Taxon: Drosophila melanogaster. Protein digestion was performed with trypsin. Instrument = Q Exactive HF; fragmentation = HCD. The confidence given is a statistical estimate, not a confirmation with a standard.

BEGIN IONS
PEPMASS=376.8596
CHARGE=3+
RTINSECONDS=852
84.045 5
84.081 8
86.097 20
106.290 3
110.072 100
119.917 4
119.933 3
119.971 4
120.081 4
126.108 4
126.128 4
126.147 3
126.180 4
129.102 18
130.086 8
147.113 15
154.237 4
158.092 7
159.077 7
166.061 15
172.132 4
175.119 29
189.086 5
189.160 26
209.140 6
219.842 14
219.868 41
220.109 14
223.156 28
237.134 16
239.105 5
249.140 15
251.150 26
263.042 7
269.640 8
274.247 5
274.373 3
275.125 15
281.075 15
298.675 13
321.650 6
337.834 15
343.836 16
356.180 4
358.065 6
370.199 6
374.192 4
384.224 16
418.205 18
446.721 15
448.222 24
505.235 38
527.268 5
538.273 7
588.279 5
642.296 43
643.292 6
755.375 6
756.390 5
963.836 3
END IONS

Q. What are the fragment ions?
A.
175.119	y1
418.205	y4
505.235	y5
642.296	y6
321.650	y6^2
755.375	y7
446.721	y8^2
343.836	y9^3
237.134	b2
374.192	b3
158.092	y1-17
356.180	b3-18
209.140	a2
84.045	E-18 immonium
86.097	L/I immonium
110.072	H immonium

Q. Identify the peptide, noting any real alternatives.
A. VHHIHSGGER - confident